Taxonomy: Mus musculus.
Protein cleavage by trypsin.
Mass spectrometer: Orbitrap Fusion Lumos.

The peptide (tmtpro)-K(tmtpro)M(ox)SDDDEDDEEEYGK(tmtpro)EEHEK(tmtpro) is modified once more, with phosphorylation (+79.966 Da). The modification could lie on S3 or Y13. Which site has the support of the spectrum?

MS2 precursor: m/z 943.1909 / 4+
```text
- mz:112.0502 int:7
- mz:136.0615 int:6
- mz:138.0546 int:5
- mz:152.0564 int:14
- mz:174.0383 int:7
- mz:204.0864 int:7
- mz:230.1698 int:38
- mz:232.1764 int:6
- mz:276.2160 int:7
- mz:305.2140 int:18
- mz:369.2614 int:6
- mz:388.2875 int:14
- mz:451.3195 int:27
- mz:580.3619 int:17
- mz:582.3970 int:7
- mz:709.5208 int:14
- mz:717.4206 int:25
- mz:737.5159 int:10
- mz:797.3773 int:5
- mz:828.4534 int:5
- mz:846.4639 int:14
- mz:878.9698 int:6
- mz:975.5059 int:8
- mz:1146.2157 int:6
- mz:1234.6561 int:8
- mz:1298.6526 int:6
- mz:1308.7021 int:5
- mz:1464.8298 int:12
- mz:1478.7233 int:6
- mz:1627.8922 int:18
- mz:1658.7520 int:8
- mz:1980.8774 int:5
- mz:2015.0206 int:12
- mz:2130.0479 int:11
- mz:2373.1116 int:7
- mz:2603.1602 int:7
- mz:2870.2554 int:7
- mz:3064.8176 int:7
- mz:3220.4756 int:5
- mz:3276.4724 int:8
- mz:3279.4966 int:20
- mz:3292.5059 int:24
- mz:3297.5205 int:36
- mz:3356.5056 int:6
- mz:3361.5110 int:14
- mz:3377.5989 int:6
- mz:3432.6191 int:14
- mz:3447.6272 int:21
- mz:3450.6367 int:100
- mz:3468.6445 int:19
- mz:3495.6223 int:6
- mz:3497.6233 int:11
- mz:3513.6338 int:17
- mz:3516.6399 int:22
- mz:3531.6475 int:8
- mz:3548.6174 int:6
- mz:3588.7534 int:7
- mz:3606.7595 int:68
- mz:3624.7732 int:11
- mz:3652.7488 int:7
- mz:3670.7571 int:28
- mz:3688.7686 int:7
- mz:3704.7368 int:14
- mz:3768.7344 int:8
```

The site of modification is S3; the peptide is (tmtpro)-K(tmtpro)M(ox)S(ph)DDDEDDEEEYGK(tmtpro)EEHEK(tmtpro). The evidence from y8 at 1627.8922, y11 at 2015.0206 and y12 at 2130.0479 fits S3 and not Y13.

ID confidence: 99%
Matched peaks:
  305.2140 cleaved tag
  369.2614 b1²⁺
  451.3195 y1
  580.3619 y2
  709.5208 a1
  717.4206 y3
  737.5159 b1
  828.4534 y4-H2O
  846.4639 y4
  878.9698 y9²⁺
  975.5059 y5
  1298.6526 b6-H3PO4
  1464.8298 y7
  1627.8922 y8
  2015.0206 y11
  2130.0479 y12